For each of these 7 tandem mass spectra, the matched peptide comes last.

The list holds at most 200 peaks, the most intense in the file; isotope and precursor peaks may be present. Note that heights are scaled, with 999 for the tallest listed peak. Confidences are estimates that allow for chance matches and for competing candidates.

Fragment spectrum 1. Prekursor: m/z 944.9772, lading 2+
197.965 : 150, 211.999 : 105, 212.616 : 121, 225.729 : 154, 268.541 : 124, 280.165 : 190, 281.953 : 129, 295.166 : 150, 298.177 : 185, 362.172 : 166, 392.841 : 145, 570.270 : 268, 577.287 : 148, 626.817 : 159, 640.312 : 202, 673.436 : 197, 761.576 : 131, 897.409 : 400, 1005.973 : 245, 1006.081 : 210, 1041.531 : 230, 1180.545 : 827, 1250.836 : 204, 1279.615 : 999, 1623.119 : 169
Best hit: GIDFHPTEPWVLTTLY
Probability: 90%
Close rivals: none in contention
Precursor error: -0.5 ppm
Protein: Coatomer subunit beta' (SEC27, P41811)
Taxon: Saccharomyces cerevisiae
Residues the ladder does not order: G1-H5, P6-E8, P9-W10, L12-T14, L15-Y16
Interpreted peaks: 295.17 y2; 570.27 b5; 640.31 b11++; 897.41 b8; 1180.55 b10; 1279.62 b11

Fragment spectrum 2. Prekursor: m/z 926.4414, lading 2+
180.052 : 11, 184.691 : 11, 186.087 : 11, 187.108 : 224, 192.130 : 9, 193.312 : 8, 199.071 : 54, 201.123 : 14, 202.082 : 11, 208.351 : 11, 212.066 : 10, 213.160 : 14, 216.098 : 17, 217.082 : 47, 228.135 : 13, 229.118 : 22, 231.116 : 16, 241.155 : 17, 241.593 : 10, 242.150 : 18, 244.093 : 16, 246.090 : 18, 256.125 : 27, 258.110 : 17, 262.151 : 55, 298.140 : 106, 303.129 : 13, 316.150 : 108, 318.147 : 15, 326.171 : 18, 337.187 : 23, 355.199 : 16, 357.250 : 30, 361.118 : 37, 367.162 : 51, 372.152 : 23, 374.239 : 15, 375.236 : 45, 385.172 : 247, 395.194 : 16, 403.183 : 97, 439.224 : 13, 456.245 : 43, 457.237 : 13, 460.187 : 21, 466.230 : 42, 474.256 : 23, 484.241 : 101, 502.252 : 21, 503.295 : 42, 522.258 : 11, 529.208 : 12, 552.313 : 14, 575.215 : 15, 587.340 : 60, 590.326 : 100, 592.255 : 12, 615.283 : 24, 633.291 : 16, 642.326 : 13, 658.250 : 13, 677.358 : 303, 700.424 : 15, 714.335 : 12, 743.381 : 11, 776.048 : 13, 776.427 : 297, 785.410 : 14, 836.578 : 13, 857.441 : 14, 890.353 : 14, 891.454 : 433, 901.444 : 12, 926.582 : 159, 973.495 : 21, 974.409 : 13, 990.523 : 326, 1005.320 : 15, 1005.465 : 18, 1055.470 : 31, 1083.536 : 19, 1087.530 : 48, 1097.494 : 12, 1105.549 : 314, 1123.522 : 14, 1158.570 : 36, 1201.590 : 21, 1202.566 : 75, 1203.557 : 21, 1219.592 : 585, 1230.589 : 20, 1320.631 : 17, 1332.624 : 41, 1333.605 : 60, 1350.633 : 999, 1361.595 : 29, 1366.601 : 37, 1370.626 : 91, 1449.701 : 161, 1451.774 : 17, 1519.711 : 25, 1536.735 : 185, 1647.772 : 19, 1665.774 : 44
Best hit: SVESVMNDVDVSSQLSR
Probability: 99%
Close rivals: none in contention
Precursor error: +0.1 ppm
Protein: Heat shock protein homolog SSE1 (SSE1, P32589)
Taxon: Saccharomyces cerevisiae
Residues the ladder does not order: S1-V2, S16-R17
Interpreted peaks: 187.11 b2; 199.07 internal ES-H2O; 201.12 internal LS; 216.10 internal SQ; 217.08 internal ES; 229.12 internal VE; 231.12 internal VM; 242.15 internal QL; 246.09 internal MN; 262.15 y2; 298.14 b3-H2O; 303.13 internal SSQ; 316.15 b3; 318.15 internal SVM; 361.12 internal MND; 375.24 y3; 385.17 b4-H2O; 403.18 b4; 460.19 internal VMND; 474.26 a5; 484.24 b5-H2O; 502.25 b5; 503.30 y4; 590.33 y5; 615.28 b6-H2O; 633.29 b6; 677.36 y6; 776.43 y7; 891.45 y8; 973.50 y9-NH3; 990.52 y9; 1087.53 y10-H2O; 1105.55 y10; 1201.59 y11-H2O; 1202.57 y11-NH3; 1219.59 y11; 1332.62 y12-H2O; 1333.61 y12-NH3; 1350.63 y12; 1449.70 y13; 1519.71 y14-NH3; 1536.74 y14; 1647.77 y15-H2O; 1665.77 y15

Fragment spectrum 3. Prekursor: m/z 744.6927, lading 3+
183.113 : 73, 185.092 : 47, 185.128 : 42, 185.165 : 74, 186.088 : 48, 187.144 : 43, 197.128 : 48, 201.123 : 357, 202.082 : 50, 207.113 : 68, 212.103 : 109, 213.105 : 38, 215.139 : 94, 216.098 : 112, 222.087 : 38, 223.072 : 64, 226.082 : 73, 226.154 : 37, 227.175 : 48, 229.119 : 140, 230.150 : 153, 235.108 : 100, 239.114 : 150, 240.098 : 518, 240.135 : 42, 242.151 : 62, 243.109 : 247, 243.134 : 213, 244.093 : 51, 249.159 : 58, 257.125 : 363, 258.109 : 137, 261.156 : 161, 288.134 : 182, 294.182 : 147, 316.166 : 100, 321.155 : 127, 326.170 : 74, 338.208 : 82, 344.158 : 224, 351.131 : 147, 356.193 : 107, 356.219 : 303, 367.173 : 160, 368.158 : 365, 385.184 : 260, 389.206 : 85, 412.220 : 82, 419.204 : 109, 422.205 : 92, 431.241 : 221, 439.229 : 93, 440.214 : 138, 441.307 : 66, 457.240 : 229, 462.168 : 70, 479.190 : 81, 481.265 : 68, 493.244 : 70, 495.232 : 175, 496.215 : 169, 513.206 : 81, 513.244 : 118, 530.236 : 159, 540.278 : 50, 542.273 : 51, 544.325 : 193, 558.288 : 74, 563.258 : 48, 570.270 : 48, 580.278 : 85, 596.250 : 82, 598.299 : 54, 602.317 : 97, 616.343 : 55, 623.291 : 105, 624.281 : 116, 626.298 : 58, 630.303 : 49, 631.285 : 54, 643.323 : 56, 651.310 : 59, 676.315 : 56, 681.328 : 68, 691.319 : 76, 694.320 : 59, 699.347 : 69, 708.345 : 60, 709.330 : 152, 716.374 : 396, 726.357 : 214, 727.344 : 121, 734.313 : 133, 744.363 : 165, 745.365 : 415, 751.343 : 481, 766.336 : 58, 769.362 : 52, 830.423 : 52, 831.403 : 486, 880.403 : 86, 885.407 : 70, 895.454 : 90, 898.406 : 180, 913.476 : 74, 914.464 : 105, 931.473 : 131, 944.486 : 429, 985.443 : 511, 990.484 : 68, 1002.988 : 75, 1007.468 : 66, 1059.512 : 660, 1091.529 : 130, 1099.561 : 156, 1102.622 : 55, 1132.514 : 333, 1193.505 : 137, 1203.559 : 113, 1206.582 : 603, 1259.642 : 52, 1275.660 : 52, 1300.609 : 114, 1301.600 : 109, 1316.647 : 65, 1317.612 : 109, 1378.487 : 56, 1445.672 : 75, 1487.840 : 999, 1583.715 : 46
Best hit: QQQQQQQQFDIDGDLHFK isolated at M+1
Probability: 90%
Close rivals: none in contention
Protein: GID complex subunit 8 (GID8, P40208)
Taxon: Saccharomyces cerevisiae
Residues the ladder does not order: G13-D14, F17-K18
Interpreted peaks: 201.12 internal DI-CO; 229.12 internal DI; 239.11 b2-H2O; 240.10 b2-NH3; 257.13 b2; 294.18 y2; 367.17 b3-H2O; 368.16 b3-NH3; 385.18 b3; 431.24 y3; 495.23 b4-H2O; 496.22 b4-NH3; 513.24 b4; 544.33 y4; 623.29 b5-H2O; 624.28 b5-NH3; 699.35 y6-NH3; 716.37 y6; 751.34 b6-H2O; 769.36 b6; 831.40 y7; 944.49 y8; 1007.47 b8-H2O; 1059.51 y9; 1206.58 y10; 1317.61 y11-NH3; 1445.67 y12-NH3

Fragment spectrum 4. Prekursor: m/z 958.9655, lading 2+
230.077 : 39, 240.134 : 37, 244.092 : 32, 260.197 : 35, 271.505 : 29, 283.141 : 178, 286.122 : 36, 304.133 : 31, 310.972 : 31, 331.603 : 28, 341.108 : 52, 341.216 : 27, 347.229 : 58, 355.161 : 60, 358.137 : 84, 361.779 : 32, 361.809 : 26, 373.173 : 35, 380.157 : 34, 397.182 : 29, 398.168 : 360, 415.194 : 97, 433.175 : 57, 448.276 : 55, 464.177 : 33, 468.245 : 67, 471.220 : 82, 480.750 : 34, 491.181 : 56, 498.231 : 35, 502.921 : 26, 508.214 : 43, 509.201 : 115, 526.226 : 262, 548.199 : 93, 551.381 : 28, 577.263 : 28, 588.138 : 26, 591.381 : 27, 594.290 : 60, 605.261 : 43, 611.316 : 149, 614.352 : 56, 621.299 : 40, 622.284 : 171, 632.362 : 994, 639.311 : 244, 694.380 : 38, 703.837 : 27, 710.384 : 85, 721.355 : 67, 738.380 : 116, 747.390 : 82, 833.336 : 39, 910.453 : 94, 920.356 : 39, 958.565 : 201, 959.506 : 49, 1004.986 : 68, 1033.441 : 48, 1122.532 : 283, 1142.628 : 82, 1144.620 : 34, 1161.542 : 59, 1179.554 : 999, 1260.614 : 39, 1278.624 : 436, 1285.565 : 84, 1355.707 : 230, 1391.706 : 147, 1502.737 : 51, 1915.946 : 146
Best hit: PANDQLVGPDYDPSTSIK
Probability: 99%
Close rivals: none in contention
Precursor error: +0.1 ppm
Protein: Urea amidolyase (DUR1,2, P32528)
Taxon: Saccharomyces cerevisiae
Residues the ladder does not order: P1-N3, P9-D10, P13-S14, I17-K18
Interpreted peaks: 230.08 internal ND; 244.09 internal DQ; 260.20 y2; 283.14 b3; 347.23 y3; 358.14 internal NDQ; 373.17 internal PSTS; 380.16 b4-H2O; 398.17 b4; 433.18 internal GPDY; 448.28 y4; 471.22 internal NDQL; 491.18 internal PDYD; 498.23 a5; 508.21 b5-H2O; 509.20 b5-NH3; 526.23 b5; 611.32 a6; 614.35 y6-H2O; 621.30 b6-H2O; 622.28 b6-NH3; 632.36 y6; 639.31 b6; 710.38 a7; 721.36 b7-NH3; 738.38 b7; 747.39 y7; 910.45 y8; 1122.53 y10; 1161.54 y11-H2O; 1179.55 y11; 1260.61 y12-H2O; 1278.62 y12; 1285.57 b12; 1391.71 y13; 1502.74 y14-NH3

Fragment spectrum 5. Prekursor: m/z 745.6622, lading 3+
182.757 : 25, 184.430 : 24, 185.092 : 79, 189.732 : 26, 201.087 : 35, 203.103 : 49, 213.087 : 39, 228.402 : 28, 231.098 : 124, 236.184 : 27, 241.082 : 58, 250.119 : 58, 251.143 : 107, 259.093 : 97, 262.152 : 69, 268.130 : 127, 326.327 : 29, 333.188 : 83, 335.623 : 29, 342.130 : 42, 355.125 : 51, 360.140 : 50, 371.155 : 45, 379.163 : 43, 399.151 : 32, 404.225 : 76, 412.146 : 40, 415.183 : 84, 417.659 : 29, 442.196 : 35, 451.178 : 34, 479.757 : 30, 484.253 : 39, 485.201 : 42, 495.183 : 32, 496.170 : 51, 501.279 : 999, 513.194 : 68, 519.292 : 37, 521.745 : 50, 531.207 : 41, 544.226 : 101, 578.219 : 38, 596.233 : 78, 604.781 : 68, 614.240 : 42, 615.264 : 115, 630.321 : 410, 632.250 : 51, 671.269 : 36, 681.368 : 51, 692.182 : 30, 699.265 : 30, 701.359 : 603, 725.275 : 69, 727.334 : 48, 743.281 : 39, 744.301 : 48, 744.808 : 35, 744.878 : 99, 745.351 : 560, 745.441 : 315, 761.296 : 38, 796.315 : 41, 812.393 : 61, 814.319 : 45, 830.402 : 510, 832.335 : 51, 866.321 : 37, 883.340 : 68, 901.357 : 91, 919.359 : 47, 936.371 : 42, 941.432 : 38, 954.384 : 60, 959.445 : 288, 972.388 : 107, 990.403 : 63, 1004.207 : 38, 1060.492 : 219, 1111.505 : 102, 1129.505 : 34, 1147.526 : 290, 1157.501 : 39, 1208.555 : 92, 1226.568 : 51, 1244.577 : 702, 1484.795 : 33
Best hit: EENGTTEASAPSTEEAEPAASR isolated at M+1
Probability: 99%
Close rivals: none in contention
Protein: General transcriptional corepressor CYC8 (CYC8, P14922)
Taxon: Saccharomyces cerevisiae
Residues the ladder does not order: N3-T5, S21-R22
Interpreted peaks: 185.09 internal PS; 201.09 internal EA; 203.10 internal TT; 231.10 a2; 241.08 b2-H2O; 251.14 y5++; 259.09 b2; 262.15 y2; 333.19 y3; 342.13 internal TEE-H2O; 355.13 b3-H2O; 360.14 internal TEE; 404.23 y4; 412.15 b4-H2O; 415.18 internal PSTE; 484.25 y5-NH3; 501.28 y5; 513.19 b5-H2O; 521.75 y10-H2O++; 531.21 b5; 544.23 internal PSTEE; 614.24 b6-H2O; 615.26 internal PSTEEA; 630.32 y6; 632.25 b6; 701.36 y7; 743.28 b7-H2O; 761.30 b7; 812.39 y8-H2O; 814.32 b8-H2O; 830.40 y8; 832.34 b8; 901.36 b9-H2O; 919.36 b9; 941.43 y9-H2O; 959.45 y9; 972.39 b10-H2O; 990.40 b10; 1060.49 y10; 1129.51 y11-H2O; 1147.53 y11; 1226.57 y12-H2O; 1244.58 y12

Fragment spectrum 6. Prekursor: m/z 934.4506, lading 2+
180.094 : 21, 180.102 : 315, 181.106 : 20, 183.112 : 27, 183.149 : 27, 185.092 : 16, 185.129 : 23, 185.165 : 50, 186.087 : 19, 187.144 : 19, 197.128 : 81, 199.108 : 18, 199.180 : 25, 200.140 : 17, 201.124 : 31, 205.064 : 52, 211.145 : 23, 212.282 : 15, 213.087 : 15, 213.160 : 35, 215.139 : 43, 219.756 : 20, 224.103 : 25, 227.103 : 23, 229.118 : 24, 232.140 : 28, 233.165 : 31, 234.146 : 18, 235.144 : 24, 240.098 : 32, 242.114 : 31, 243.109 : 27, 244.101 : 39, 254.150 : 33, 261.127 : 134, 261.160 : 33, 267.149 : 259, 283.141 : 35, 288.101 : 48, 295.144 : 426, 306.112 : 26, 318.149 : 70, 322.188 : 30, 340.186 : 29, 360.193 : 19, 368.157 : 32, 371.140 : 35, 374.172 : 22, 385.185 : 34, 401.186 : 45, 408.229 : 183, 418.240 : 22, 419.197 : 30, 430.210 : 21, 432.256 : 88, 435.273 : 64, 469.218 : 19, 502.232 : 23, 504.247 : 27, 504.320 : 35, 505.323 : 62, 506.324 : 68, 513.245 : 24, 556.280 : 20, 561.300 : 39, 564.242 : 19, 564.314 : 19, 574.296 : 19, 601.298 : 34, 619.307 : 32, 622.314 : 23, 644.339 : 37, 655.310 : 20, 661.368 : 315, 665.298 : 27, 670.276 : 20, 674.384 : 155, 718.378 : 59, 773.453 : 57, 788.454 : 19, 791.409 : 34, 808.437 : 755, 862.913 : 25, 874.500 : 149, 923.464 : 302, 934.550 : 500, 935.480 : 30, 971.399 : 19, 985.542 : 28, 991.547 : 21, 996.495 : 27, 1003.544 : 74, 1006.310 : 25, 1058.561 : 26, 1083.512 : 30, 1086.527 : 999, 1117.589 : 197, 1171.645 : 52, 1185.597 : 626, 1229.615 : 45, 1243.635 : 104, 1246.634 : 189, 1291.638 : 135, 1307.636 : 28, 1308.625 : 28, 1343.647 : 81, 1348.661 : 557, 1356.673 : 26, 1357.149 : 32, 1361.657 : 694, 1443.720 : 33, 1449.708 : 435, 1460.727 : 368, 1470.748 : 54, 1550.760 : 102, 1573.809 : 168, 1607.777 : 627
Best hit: LM[Oxidation]GTTYVYDFPELFR
Probability: 99%
Close rivals: none in contention
Precursor error: +0.2 ppm
Protein: Acetyl-CoA carboxylase (ACC1, Q00955)
Taxon: Saccharomyces cerevisiae
Residues the ladder does not order: L1-M2, F14-R15
Interpreted peaks: 197.13 b2-CH4SO; 199.11 internal PE-CO; 205.06 internal M[Oxidation]G; 227.10 internal PE; 233.17 internal LF-CO; 254.15 b3-CH4SO; 261.13 b2; 261.16 internal LF; 288.10 internal M[Oxidation]GT-H2O; 306.11 internal M[Oxidation]GT; 318.15 b3; 322.19 y2; 340.19 internal PEL; 374.17 internal FPE; 401.19 b4-H2O; 419.20 b4; 435.27 y3; 502.23 b5-H2O; 564.31 y4; 619.31 b6-CH4SO; 644.34 y5-NH3; 661.37 y5; 665.30 b6-H2O; 718.38 b7-CH4SO; 791.41 y6-NH3; 808.44 y6; 923.46 y7; 1086.53 y8; 1185.60 y9; 1348.66 y10; 1449.71 y11; 1550.76 y12; 1607.78 y13

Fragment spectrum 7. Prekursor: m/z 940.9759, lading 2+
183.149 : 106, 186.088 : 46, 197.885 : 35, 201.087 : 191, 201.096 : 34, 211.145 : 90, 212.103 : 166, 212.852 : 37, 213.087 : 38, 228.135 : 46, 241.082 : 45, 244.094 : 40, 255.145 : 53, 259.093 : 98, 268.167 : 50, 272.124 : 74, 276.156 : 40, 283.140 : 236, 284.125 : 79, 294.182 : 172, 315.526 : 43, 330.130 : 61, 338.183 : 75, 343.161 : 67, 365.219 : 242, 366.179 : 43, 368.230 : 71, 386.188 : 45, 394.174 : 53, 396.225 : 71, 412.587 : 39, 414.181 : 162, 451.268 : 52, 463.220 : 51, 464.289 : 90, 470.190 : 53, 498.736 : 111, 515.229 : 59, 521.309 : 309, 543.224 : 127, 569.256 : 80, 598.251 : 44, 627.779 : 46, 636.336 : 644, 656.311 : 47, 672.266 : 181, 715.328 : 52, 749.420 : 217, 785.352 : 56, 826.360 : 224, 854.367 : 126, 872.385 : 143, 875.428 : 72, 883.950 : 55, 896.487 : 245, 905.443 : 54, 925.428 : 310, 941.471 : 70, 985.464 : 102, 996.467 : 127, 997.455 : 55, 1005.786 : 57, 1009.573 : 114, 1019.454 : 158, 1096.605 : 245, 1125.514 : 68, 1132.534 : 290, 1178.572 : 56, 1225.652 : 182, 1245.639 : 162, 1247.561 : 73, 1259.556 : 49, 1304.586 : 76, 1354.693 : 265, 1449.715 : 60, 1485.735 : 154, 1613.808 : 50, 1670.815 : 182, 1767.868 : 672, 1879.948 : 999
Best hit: IPGGAMEESLFIN[Deamidated]GVAFK
Probability: 99%
Close rivals: none in contention
Precursor error: -0.9 ppm
Protein: T-complex protein 1 subunit eta (CCT7, P42943)
Taxon: Saccharomyces cerevisiae
Residues the ladder does not order: G4-A5, F17-K18
Interpreted peaks: 183.15 a2; 186.09 internal GGA; 211.15 b2; 212.10 internal PGG; 228.14 internal GVA; 241.08 internal EE-H2O; 259.09 internal EE; 268.17 b3; 272.12 internal N[Deamidated]GV; 283.14 internal PGGA; 294.18 y2; 343.16 internal N[Deamidated]GVA; 365.22 y3; 368.23 a5; 396.23 b5; 414.18 internal PGGAM; 464.29 y4; 521.31 y5; 543.22 internal PGGAME; 636.34 y6; 656.31 b7; 749.42 y7; 785.35 b8; 854.37 b9-H2O; 872.39 b9; 875.43 y17-H2O++; 896.49 y8; 985.46 b10; 1009.57 y9; 1096.61 y10; 1132.53 b11; 1225.65 y11; 1354.69 y12; 1485.74 y13; 1670.82 y16; 1767.87 y17

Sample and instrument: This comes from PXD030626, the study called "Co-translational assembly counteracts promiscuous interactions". In terms of species, the sample is from Saccharomyces cerevisiae. The protease used was trypsin. Source instrument: Orbitrap Fusion Lumos. Note that fragments of known charge are reported as if singly charged.